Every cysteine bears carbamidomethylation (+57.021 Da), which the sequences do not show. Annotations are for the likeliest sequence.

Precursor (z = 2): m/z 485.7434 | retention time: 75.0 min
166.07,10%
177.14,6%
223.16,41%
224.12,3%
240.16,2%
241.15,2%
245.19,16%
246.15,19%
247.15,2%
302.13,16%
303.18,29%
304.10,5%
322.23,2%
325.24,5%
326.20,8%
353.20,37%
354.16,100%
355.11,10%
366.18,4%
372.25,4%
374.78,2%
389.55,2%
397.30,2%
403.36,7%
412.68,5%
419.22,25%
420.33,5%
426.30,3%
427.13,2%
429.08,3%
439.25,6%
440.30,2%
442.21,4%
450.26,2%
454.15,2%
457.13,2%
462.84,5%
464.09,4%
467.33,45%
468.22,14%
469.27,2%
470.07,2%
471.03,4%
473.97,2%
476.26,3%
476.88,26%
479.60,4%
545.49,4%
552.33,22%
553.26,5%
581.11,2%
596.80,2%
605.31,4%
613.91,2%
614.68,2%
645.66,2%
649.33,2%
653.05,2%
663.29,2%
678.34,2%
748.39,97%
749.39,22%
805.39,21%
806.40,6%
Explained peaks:
ion	m/z
y1	166.07
y2	223.16
y3	322.23
b3	366.18
y4	419.22
y4 iso1	420.33
parent-H2O^2	476.88
b4	552.33
b4 iso1	553.26
y5	605.31
b5	649.33
b6	748.39
b6 iso1	749.39
b7	805.39
b7 iso1	806.40
Best candidate: VHEWPVGF
Confidence in the match: near certain, 99%
Monoisotopic mass: 969.4709 Da
Precursor mass error: +1.4 ppm
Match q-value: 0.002
Protein: Xaa-Pro aminopeptidase 2 (XPNPEP2, O43895)
Taxon: Homo sapiens
Precursor neutral mass: 969.472 Da
Specificity: one end was not made by the enzyme

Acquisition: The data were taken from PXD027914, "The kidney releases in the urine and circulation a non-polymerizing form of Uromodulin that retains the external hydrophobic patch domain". Organism(s): Homo sapiens. Recorded for this sample: method: Orbitrap Fusion Lumos, chymotrypsin digest, CID. The proteins underwent chymotrypsin digestion. How were the ions fragmented? By CID. Fragment m/z values are accurate only to about 0.5.